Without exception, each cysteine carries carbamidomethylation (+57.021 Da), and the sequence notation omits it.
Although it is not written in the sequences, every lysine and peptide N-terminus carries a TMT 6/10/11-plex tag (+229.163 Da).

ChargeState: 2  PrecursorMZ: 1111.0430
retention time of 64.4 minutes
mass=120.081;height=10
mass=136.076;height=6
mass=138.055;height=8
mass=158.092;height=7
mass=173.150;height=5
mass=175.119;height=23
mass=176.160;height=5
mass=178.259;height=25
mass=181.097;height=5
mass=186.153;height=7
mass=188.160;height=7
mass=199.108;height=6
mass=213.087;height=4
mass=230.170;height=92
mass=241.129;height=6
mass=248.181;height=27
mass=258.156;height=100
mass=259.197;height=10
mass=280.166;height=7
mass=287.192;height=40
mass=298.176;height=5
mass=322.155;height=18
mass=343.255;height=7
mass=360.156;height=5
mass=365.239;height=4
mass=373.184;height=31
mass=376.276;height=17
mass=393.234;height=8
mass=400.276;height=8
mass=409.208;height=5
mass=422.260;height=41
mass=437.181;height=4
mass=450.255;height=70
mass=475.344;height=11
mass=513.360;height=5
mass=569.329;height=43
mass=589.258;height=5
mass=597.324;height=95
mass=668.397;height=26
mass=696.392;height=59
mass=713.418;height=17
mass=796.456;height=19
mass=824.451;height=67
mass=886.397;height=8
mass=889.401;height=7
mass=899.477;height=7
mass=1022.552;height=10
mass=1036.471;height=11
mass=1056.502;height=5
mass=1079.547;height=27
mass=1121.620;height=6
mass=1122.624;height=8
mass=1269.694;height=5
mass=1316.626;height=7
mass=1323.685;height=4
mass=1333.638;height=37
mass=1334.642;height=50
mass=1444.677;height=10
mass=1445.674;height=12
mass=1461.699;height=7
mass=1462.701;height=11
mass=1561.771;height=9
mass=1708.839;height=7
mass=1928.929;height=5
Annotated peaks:
175.119 y1
322.155 y2
437.181 y3
287.192 b1
450.255 b2
597.324 b3
696.392 b4
824.451 b5
1022.552 b7
1121.620 b8
158.092 y1-NH3
258.156 y2-CH4SO
373.184 y3-CH4SO
589.258 y5-CH4SO
889.401 y8-CH4SO
1036.471 y9-CH4SO
1333.638 y12-CH4SO
1461.699 y13-CH4SO
259.197 a1
422.260 a2
569.329 a3
668.397 a4
796.456 a5
181.097 internal-PT-H2O
199.108 internal-PT
280.166 internal-PTV-H2O
298.176 internal-PTV
120.081 immonium F
136.076 immonium Y
230.170 cleaved tag
1122.624 b8 isotope
1334.642 y12-CH4SO isotope
1462.701 y13-CH4SO isotope
Shortlist:
1. GYFVQPTVFSNVTDDM[Oxidation]R	99%
Mass error: -0.4 ppm
Matched intensity: 76%
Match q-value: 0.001
Observed mass: 2220.071 Da

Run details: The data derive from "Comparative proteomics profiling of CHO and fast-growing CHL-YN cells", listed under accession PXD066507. The biological source of the sample is Cricetulus griseus. Proteolytic enzyme: trypsin. The instrument was Orbitrap Fusion Lumos, and the fragmentation method was HCD.